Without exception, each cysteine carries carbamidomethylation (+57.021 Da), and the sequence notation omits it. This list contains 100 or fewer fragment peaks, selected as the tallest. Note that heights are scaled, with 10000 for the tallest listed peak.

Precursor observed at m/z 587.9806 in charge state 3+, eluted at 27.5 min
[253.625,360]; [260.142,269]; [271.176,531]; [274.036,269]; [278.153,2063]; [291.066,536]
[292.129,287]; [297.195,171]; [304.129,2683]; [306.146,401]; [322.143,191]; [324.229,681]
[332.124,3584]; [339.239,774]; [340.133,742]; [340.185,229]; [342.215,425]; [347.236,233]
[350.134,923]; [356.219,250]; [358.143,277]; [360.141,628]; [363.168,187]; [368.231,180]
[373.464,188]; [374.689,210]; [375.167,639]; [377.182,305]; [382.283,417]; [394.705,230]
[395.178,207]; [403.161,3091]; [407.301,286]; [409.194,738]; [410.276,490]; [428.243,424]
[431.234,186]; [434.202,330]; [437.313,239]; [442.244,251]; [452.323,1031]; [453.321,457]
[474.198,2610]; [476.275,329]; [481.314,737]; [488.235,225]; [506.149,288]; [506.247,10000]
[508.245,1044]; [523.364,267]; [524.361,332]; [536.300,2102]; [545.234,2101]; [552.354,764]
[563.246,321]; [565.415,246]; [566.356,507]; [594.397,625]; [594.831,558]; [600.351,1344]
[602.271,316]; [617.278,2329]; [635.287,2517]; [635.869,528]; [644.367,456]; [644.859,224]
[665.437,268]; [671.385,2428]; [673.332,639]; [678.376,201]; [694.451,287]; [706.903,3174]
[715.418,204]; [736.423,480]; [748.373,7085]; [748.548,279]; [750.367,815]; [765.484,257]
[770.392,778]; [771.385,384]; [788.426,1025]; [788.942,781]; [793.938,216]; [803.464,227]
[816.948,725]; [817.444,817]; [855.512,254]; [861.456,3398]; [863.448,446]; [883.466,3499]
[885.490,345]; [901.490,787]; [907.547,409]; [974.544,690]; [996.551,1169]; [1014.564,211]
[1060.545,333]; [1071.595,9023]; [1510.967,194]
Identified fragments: y2 = 278.15, y3 = 409.19, y4 = 506.25, y4++ = 253.63, y5 = 635.29, y6 = 748.37, y6++ = 374.69, y7 = 861.46, y7++ = 431.23, y8 = 974.54, y9 = 1071.60, y9++ = 536.30, y10++ = 600.35, y11++ = 635.87, y12++ = 671.39, y13++ = 706.90, y14++ = 788.43, y15++ = 816.95, b3 = 350.13, b6 = 563.25, b8++ = 394.71, b10 = 1014.56, y2-H2O = 260.14, y4-H2O = 488.24, y5-H2O = 617.28, b3-H2O = 332.12, b4-H2O = 403.16, b5-H2O = 474.20, b6-H2O = 545.23, b7-H2O = 673.33, b8-H2O = 770.39, b9-H2O = 883.47, b9-H2O++ = 442.24, b10-H2O = 996.55, a3 = 322.14, internal-AAK = 271.18, internal-GYA = 292.13, internal-YAA = 306.15, internal-PII = 324.23, internal-KPI = 339.24, internal-EPM-H2O = 340.13, internal-LEP = 340.19, internal-AAAK = 342.22, internal-ILE = 356.22, internal-EPM = 358.14, internal-PMM = 360.14, internal-GYAA = 363.17, internal-AAKP = 368.23, internal-YAAA = 377.18, internal-AKPI = 410.28, internal-PIIL = 437.31, internal-KPII = 452.32, internal-PIILE = 566.36, y15++ 13C = 817.44
Sequence: EGYAAAKPIILEPMMK [0.99]
Elemental formula: C80H132N18O22S2
Calculated monoisotopic mass: 1760.9205 Da
Mass error: -0.3 ppm
Intensity explained: 80%
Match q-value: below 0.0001
Protein match: Elongation factor G 1 (fusA1, Q1D9P5)
Neutral mass: 1760.920 Da
Order taken from the database: M15-K16

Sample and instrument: Sample source (organism): Myxococcus xanthus DK 1622. Conditions of this sample: strain: DK1622 background; material: cells. Proteins were proteolysed with trypsin. The peptide ions were fragmented by HCD; the mass spectrometer was Orbitrap Exploris 480.